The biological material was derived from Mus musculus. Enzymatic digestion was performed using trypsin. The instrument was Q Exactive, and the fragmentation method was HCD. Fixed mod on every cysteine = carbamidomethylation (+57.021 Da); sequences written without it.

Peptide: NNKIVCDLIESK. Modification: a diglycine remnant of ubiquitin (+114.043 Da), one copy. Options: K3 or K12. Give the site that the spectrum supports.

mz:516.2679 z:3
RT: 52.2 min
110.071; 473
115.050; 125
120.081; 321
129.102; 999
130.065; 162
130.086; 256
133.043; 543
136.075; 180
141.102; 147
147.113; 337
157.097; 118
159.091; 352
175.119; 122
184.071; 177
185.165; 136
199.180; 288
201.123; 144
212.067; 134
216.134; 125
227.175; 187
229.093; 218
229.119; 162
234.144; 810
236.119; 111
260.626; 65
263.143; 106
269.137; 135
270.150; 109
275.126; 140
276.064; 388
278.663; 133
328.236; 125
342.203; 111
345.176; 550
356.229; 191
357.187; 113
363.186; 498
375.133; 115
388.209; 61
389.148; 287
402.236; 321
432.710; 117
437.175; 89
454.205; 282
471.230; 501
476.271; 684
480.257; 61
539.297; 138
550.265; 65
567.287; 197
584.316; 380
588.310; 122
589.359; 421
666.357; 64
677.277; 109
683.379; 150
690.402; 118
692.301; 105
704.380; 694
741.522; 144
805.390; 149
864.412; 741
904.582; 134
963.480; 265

Modification at K3 explains y2 at 234.144, y6 at 704.380 and y7 at 864.412; modification at K12 does not. Result: site K3, NNK[GG]IVCDLIESK.

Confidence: 99%
Peaks accounted for: 129.102 = y1-H2O, 130.086 = y1-NH3, 133.043 = immonium C(cam), 147.113 = y1, 199.180 = internal-LI-CO, 201.123 = internal-DL-CO, 212.067 = b2-NH3, 216.134 = y2-H2O, 227.175 = internal-LI, 229.093 = b2, 229.119 = internal-DL, 234.144 = y2, 236.119 = b3^2+, 276.064 = internal-CD, 328.236 = internal-K[GG]I-CO, 342.203 = internal-DLI, 345.176 = y3-H2O, 356.229 = internal-K[GG]I, 357.187 = internal-NK[GG], 363.186 = y3, 375.133 = internal-VCD, 389.148 = internal-CDL, 432.710 = y7^2+, 454.205 = b3-NH3, 471.230 = b3, 476.271 = y4, 567.287 = b4-NH3, 584.316 = b4, 589.359 = y5, 666.357 = b5-NH3, 683.379 = b5, 704.380 = y6, 864.412 = y7, 963.480 = y8